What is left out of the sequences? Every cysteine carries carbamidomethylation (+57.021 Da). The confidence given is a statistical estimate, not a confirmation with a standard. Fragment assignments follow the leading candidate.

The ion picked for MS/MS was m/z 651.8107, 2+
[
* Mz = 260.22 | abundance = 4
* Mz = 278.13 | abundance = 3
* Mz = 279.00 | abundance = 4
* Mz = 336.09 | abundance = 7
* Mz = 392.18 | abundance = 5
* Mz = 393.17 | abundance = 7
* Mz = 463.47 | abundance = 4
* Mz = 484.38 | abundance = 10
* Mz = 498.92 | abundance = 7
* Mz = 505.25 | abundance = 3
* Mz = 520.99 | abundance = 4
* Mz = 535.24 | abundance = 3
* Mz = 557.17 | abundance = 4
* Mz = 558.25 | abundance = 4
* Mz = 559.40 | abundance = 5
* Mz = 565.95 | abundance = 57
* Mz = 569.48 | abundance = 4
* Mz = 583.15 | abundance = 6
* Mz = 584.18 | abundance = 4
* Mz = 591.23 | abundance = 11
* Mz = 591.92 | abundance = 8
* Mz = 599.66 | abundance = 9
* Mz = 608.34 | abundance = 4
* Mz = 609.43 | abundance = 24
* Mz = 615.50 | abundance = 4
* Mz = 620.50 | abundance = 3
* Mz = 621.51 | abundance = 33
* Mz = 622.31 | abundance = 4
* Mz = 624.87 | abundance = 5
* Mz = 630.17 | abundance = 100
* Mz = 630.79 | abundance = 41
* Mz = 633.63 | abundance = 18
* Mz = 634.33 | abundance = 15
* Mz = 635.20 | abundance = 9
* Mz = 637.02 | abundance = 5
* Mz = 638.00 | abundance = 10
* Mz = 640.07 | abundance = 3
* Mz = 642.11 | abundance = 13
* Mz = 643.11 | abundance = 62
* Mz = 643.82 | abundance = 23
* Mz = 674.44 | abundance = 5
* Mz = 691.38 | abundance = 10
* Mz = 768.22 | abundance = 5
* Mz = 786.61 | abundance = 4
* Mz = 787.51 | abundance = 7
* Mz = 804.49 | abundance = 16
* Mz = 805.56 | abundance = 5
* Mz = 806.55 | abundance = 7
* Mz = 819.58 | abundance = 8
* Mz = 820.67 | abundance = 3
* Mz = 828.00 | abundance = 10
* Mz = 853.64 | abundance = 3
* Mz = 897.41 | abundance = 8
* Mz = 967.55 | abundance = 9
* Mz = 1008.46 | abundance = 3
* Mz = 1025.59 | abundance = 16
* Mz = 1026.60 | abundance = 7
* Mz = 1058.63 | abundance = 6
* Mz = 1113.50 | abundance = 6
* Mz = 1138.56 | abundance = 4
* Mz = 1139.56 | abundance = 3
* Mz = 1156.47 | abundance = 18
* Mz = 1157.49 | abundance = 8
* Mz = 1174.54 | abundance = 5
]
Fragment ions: 278.13 -> y2 | 535.24 -> y4 | 691.38 -> y5 | 804.49 -> y6 | 967.55 -> y7 | 484.38 -> y7^2 | 565.95 -> y8^2 | 336.09 -> b2 | 897.41 -> b6 | 1025.59 -> b7 | 1156.47 -> b8 | 260.22 -> y2-18 | 674.44 -> y5-17 | 787.51 -> y6-17 | 1113.50 -> y8-17 | 1008.46 -> b7-17 | 1138.56 -> b8-18 | 643.11 -> precursor-18^2 | 805.56 -> y6 M+1 | 1026.60 -> b7 M+1 | 1157.49 -> b8 M+1
ID: [Carbamyl]-EYYLREQMK
Match confidence: 90%
Runners-up: none close
Modifications: carbamylation on the N-terminus | Monoisotopic mass: 1301.6074 Da | Mass error: -0.4 ppm | Share of listed intensity explained: 37% | Backbone bonds with an ion: 8 of 8 | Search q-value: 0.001 | Order taken from the database: none

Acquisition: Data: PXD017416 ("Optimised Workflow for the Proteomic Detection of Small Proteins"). The sample comes from Bacillus subtilis subsp. subtilis str. 168. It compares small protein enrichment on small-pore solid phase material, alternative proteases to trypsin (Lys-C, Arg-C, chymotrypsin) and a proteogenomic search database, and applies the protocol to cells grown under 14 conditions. Sample conditions: strain: 168 trp+; material: cells; extract: Lys-C digest; method: LTQ Orbitrap Elite, CID. The proteins underwent trypsin digestion. Acquired with CID fragmentation. Fragment m/z values are accurate only to about 0.5.